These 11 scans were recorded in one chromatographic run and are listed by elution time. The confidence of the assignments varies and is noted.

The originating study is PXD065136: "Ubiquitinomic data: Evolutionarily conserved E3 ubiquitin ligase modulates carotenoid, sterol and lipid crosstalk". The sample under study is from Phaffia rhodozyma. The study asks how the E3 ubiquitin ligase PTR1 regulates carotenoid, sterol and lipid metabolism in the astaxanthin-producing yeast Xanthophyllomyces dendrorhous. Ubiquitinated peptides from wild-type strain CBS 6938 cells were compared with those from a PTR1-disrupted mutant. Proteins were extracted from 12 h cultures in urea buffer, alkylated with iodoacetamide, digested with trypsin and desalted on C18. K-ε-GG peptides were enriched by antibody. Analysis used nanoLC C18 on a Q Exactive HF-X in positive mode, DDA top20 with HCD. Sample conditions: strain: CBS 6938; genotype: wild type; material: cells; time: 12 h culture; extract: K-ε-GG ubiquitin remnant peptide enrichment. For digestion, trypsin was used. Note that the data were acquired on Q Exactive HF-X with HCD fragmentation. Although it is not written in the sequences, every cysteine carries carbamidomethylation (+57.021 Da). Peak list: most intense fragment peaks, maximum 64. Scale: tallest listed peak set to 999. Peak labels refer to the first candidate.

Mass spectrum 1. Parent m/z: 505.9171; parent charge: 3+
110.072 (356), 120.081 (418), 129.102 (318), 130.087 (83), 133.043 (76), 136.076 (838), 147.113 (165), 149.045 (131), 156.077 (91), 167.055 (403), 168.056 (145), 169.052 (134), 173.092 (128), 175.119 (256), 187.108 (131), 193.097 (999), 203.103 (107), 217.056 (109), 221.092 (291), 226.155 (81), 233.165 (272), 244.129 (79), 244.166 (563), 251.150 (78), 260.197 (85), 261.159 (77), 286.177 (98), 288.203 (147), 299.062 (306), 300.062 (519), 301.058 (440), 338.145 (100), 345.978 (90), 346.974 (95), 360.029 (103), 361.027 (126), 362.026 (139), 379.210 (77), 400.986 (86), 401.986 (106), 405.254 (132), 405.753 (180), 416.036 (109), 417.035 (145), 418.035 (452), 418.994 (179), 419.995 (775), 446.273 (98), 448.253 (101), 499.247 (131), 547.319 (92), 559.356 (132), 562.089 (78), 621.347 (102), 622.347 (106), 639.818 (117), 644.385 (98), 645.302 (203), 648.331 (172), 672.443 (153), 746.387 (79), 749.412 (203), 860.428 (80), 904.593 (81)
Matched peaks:
  147.113 y1
  244.166 y2
  746.387 y7
  860.428 y8
  499.247 y9^2+
  648.331 y12^2+
  221.092 b2
  129.102 y1-18
  130.087 y1-17
  226.155 y2-18
  639.818 y12-17^2+
  193.097 a2
  244.129 int(ATA)
  110.072 imm(H)
  133.043 imm(C(cam))
  136.076 imm(Y)
Peptide: GYALNHNATACVPK, 90%
Monoisotopic mass: 1514.7300 Da; Precursor mass error: -0.3 ppm; Bonds covered: 6 of 13; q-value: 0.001; Taxon: Phaffia rhodozyma; Measured neutral mass: 1514.729 Da; Stretches of unproven order: G1-Y2, A3-N5, A8-V12

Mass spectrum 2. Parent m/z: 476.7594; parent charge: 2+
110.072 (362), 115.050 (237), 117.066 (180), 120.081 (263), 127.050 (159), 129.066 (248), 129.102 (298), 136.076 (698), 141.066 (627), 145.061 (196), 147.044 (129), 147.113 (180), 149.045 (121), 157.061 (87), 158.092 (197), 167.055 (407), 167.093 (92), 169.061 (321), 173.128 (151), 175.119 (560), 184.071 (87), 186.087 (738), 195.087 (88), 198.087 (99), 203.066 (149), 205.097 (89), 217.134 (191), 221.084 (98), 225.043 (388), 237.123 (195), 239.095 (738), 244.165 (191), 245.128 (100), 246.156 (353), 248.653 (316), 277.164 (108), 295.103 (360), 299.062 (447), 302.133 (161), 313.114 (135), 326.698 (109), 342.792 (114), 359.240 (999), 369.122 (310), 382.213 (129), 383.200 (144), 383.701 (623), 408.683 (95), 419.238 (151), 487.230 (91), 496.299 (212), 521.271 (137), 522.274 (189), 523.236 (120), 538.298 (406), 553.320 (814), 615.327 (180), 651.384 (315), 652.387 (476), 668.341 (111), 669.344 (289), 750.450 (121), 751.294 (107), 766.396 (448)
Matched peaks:
  175.119 y1
  538.298 y4
  651.384 y5
  750.450 y6
  203.066 b2
  302.133 b3
  158.092 y1-17
  521.271 y4-17
  136.076 imm(Y)
Peptide: SDVLYVTR, 95%
Monoisotopic mass: 951.5025 Da; Precursor mass error: +1.8 ppm; Bonds covered: 4 of 7; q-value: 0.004; Taxon: Phaffia rhodozyma; Measured neutral mass: 951.504 Da; Stretches of unproven order: S1-D2, Y5-T7

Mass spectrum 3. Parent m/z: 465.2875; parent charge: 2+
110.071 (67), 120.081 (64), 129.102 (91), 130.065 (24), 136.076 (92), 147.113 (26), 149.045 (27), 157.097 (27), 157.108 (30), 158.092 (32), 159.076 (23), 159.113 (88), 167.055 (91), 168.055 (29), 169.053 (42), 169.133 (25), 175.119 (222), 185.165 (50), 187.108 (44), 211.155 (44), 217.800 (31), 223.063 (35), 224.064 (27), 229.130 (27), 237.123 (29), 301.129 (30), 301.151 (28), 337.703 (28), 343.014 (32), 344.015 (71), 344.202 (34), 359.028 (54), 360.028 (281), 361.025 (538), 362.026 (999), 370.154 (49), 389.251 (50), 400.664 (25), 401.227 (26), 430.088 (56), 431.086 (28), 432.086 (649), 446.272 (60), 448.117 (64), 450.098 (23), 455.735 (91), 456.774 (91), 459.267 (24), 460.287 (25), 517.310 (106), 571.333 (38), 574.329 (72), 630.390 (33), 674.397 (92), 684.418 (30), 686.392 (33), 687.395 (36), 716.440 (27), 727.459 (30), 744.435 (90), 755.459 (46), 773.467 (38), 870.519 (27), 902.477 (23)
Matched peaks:
  175.119 y1
  674.397 y6
  337.703 y6^2+
  773.467 y7
  571.333 b5
  684.418 b6
  755.459 b7
  157.108 y1-18
  158.092 y1-17
  229.130 y2-17
  727.459 a7
  456.774 parent-17^2+
  120.081 imm(F)
Peptide: RVPAFLAR, 90%
Monoisotopic mass: 928.5607 Da; Precursor mass error: -0.2 ppm; Bonds covered: 5 of 7; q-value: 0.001; Taxon: Phaffia rhodozyma; Measured neutral mass: 928.560 Da; Stretches of unproven order: P3-F5
Apparently also in the isolation window: SVNLAISAR (2+), giving b2 187.108, b3 301.151, y4 446.272, y5 517.310, y6 630.390, y7 744.435

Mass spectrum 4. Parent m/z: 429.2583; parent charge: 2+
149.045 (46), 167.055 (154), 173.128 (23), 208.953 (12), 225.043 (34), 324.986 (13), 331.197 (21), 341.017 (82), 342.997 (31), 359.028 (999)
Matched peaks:
  331.197 y3
  173.128 a2
Peptide: SLNLVPSK, 60%
Measured neutral mass: 856.502 Da

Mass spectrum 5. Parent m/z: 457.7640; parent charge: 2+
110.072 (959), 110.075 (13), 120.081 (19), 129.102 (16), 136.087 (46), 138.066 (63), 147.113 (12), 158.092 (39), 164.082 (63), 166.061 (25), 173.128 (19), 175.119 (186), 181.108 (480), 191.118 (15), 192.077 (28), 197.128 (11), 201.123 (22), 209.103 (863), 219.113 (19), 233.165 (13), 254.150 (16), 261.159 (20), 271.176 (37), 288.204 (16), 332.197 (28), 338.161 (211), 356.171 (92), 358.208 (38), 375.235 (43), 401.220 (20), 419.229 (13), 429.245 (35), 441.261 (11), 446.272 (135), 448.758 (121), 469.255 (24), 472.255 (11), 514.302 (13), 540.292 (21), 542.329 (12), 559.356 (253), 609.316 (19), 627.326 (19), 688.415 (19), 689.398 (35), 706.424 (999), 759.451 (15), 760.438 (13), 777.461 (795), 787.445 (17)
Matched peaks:
  175.119 y1
  288.204 y2
  375.235 y3
  446.272 y4
  559.356 y5
  706.424 y6
  777.461 y7
  209.103 b2
  356.171 b3
  469.255 b4
  540.292 b5
  627.326 b6
  158.092 y1-17
  271.176 y2-17
  358.208 y3-17
  429.245 y4-17
  542.329 y5-17
  688.415 y6-18
  689.398 y6-17
  759.451 y7-18
  760.438 y7-17
  338.161 b3-18
  609.316 b6-18
  181.108 a2
  441.261 a4
  448.758 parent-18^2+
  173.128 int(SL-28)
  191.118 int(AF-28)
  201.123 int(SL)
  219.113 int(AF)
  233.165 int(FL-28)
  261.159 int(FL)
  332.197 int(AFL)
  419.229 int(FLAS)
  110.072 imm(H)
  120.081 imm(F)
Peptide: HAFLASLR, 99%
Monoisotopic mass: 913.5134 Da; Precursor mass error: +0.1 ppm; Bonds covered: 7 of 7; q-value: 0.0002; Taxon: Phaffia rhodozyma; Measured neutral mass: 913.513 Da; Stretches of unproven order: none

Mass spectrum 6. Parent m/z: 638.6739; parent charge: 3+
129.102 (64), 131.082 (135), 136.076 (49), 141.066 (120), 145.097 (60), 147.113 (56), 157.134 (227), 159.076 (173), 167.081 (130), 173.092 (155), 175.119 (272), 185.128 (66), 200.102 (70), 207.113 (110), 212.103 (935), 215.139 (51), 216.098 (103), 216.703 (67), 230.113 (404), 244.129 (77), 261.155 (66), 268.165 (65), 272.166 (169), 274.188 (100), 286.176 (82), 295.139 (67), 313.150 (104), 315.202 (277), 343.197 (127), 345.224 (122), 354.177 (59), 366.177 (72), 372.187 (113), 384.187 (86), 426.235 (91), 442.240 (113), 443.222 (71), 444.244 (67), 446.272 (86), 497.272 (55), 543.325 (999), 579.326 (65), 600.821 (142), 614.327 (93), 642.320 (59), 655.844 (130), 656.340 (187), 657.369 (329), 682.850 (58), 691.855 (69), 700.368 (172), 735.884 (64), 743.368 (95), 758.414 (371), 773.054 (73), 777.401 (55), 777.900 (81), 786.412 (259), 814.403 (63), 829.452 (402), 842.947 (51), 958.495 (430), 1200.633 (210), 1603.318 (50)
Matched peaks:
  175.119 y1
  274.188 y2
  345.224 y3
  446.272 y4
  543.325 y5
  272.166 y5^2+
  657.369 y6
  758.414 y7
  829.452 y8
  958.495 y9
  1200.633 y10
  600.821 y10^2+
  700.368 y12^2+
  735.884 y13^2+
  786.412 y14^2+
  842.947 y15^2+
  159.076 b2
  230.113 b3
  343.197 b4
  444.244 b5
  655.844 y11-18^2+
  656.340 y11-17^2+
  691.855 y12-17^2+
  777.401 y14-18^2+
  777.900 y14-17^2+
  141.066 b2-18
  212.103 b3-18
  426.235 b5-18
  497.272 b6-18
  131.082 a2
  315.202 a4
  145.097 int(TA-28)
  157.134 int(AI-28)
  173.092 int(TA)
  185.128 int(AI)
  200.102 int(AQ)
  215.139 int(IT)
  216.098 int(TN)
  244.129 int(TAA)
  268.165 int(AIT-18)
  286.176 int(AIT)
  295.139 int(TNP-18)
  313.150 int(TNP)
  354.177 int(K(gg)E-18)
  372.187 int(K(gg)E)
  384.187 int(ATNP)
  442.240 int(AQK(gg))
  443.222 int(K(gg)EA)
Peptide: ASAITAAQK(gg)EATNPTAVR, 99%
Monoisotopic mass: 1912.9967 Da; Precursor mass error: +1.7 ppm; Bonds covered: 15 of 17; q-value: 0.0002; Taxon: Phaffia rhodozyma; Measured neutral mass: 1913.000 Da; Stretches of unproven order: A1-S2, A7-Q8

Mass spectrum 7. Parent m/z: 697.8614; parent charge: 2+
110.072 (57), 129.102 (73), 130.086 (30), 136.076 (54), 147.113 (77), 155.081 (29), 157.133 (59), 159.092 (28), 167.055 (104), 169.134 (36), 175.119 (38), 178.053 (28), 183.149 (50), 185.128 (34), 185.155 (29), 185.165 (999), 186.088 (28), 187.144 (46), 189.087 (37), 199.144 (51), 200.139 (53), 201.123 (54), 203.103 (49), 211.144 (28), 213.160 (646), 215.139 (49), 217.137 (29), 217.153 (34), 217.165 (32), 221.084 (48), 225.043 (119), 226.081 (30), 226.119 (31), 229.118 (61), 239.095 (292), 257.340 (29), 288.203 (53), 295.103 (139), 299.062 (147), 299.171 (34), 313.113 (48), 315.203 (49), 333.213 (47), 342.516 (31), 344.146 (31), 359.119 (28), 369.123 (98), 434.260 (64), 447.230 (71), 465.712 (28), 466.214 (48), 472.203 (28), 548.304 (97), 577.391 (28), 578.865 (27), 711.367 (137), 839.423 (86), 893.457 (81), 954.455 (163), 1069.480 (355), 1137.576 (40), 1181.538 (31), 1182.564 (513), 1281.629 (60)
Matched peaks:
  147.113 y1
  333.213 y3
  434.260 y4
  548.304 y5
  711.367 y6
  839.423 y7
  954.455 y8
  1069.480 y9
  1182.564 y10
  1281.629 y11
  213.160 b2
  129.102 y1-18
  130.086 y1-17
  315.203 y3-18
  185.165 a2
  189.087 int(TS)
  201.123 int(ID-28)
  229.118 int(ID)
  344.146 int(IDD)
  359.119 int(DDQ)
  472.203 int(IDDQ)
  136.076 imm(Y)
Peptide: IVIDDQYNTSVK, 99%
Monoisotopic mass: 1393.7089 Da; Precursor mass error: -0.5 ppm; Bonds covered: 10 of 11; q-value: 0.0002; Taxon: Phaffia rhodozyma; Measured neutral mass: 1393.708 Da; Stretches of unproven order: S10-V11

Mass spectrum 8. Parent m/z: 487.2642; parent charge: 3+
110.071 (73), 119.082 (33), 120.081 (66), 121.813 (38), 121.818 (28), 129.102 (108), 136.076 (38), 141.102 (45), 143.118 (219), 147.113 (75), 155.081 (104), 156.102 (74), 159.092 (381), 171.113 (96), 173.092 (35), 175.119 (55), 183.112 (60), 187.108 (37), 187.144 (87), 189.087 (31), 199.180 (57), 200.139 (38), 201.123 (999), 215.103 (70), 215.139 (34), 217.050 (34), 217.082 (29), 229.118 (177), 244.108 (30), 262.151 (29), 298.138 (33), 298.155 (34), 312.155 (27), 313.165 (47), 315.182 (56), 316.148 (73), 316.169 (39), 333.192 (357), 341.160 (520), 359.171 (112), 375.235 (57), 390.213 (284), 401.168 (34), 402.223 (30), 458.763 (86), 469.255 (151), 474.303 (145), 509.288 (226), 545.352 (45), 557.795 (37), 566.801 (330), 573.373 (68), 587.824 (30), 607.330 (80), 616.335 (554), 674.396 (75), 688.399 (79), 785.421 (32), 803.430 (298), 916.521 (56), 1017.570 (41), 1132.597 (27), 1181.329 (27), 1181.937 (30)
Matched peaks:
  147.113 y1
  545.352 y3
  674.396 y4
  803.430 y5
  402.223 y5^2+
  916.521 y6
  458.763 y6^2+
  1017.570 y7
  509.288 y7^2+
  1132.597 y8
  566.801 y8^2+
  616.335 y9^2+
  229.118 b2
  129.102 y1-18
  785.421 y5-18
  557.795 y8-18^2+
  607.330 y9-18^2+
  201.123 a2
  187.108 int(VD-28)
  187.144 int(TL-28)
  189.087 int(DT-28)
  215.103 int(VD)
  215.139 int(TL)
  217.082 int(DT)
  298.138 int(VDT-18)
  316.148 int(VDT)
Peptide: DIVDTLEEK(gg)RK, 99%
Monoisotopic mass: 1458.7678 Da; Precursor mass error: +2.0 ppm; Bonds covered: 8 of 10; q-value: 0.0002; Taxon: Phaffia rhodozyma; Measured neutral mass: 1458.771 Da; Stretches of unproven order: D1-I2, K9-R10

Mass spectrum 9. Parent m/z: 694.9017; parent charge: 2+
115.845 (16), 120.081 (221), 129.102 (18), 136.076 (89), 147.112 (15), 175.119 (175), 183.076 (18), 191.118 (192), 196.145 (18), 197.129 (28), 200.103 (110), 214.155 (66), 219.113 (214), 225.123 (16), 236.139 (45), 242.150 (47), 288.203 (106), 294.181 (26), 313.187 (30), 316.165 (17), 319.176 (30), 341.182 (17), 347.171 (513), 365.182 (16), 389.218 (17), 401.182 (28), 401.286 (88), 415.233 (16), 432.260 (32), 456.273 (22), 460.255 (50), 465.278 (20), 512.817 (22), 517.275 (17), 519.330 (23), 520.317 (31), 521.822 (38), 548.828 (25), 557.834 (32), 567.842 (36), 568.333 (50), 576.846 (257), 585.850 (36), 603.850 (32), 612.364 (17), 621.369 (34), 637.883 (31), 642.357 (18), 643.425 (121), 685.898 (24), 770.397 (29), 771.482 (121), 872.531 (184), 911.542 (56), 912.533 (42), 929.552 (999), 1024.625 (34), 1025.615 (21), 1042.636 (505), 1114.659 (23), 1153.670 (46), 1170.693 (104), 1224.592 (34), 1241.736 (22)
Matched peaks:
  175.119 y1
  288.203 y2
  401.286 y3
  643.425 y4
  771.482 y5
  872.531 y6
  929.552 y7
  465.278 y7^2+
  1042.636 y8
  521.822 y8^2+
  1170.693 y9
  585.850 y9^2+
  1241.736 y10
  621.369 y10^2+
  219.113 b2
  347.171 b3
  460.255 b4
  517.275 b5
  911.542 y7-18
  912.533 y7-17
  456.273 y7-18^2+
  1024.625 y8-18
  1025.615 y8-17
  512.817 y8-18^2+
  1153.670 y9-17
  576.846 y9-18^2+
  612.364 y10-18^2+
  191.118 a2
  319.176 a3
  432.260 a4
  685.898 parent-18^2+
  200.103 int(AQ)
  214.155 int(QL-28)
  242.150 int(QL)
  313.187 int(AQL)
  120.081 imm(F)
Peptide: FAQLGTQK(gg)LLR, 99%
Monoisotopic mass: 1387.7936 Da; Precursor mass error: -3.4 ppm; Bonds covered: 10 of 10; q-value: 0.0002; Taxon: Phaffia rhodozyma; Measured neutral mass: 1387.789 Da; Stretches of unproven order: none

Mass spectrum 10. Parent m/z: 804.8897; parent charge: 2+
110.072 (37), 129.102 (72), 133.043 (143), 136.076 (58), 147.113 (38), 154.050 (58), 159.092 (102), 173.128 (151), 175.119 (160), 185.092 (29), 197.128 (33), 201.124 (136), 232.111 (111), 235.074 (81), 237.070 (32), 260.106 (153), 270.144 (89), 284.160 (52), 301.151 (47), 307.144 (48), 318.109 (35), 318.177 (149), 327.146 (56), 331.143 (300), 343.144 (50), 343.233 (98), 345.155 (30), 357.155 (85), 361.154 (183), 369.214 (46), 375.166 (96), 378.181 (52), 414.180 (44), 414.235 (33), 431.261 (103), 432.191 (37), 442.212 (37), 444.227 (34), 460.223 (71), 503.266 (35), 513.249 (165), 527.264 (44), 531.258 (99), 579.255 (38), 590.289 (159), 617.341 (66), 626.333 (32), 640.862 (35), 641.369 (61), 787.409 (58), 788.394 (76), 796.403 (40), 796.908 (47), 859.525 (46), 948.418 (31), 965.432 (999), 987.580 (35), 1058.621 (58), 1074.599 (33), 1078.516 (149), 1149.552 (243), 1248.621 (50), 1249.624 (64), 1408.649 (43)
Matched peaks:
  175.119 y1
  590.289 y5
  965.432 y8
  1078.516 y9
  1149.552 y10
  1248.621 y11
  1408.649 y12
  201.124 b2
  361.154 b3
  460.223 b4
  531.258 b5
  343.144 b3-18
  442.212 b4-18
  513.249 b5-18
  626.333 b6-18
  173.128 a2
  503.266 a5
  232.111 int(VC-28)
  260.106 int(VC)
  301.151 int(QAT)
  331.143 int(CVA)
  444.227 int(CVAI)
  133.043 imm(C(cam))
  136.076 imm(Y)
  1249.624 y11 isotope
Peptide: TVCVAIPYDQATDR, 99%
Monoisotopic mass: 1607.7614 Da; Precursor mass error: +2.2 ppm; Bonds covered: 7 of 13; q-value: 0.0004; Taxon: Phaffia rhodozyma; Measured neutral mass: 1607.765 Da; Stretches of unproven order: T1-V2, P7-D9, Q10-D13

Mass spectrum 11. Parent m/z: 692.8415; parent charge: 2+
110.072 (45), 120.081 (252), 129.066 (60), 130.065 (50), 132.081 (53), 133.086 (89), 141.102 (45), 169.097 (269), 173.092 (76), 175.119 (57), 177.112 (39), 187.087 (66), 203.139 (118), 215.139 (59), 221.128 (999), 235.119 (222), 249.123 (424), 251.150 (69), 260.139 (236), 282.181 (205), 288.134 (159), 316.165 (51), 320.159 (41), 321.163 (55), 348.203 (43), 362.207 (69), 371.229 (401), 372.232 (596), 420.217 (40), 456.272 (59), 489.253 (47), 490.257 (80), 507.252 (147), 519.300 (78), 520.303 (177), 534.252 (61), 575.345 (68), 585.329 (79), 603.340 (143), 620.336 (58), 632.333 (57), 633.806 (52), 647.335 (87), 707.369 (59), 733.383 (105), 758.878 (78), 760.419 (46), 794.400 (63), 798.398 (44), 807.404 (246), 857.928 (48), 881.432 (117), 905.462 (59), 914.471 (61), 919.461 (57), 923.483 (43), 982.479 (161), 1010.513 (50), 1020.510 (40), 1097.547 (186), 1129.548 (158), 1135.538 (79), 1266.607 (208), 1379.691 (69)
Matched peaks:
  534.252 y5
  647.335 y6
  760.419 y7
  923.483 y8
  1010.513 y9
  1097.547 y10
  288.134 b2
  1266.607 y11-17
  633.806 y11-17^2+
  260.139 a2
Peptide: TWSSYIINSDAK, 99%
Monoisotopic mass: 1383.6670 Da; Precursor mass error: +1.0 ppm; Bonds covered: 6 of 11; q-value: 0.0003; Taxon: Phaffia rhodozyma; Measured neutral mass: 1383.668 Da; Stretches of unproven order: T1-W2, N8-K12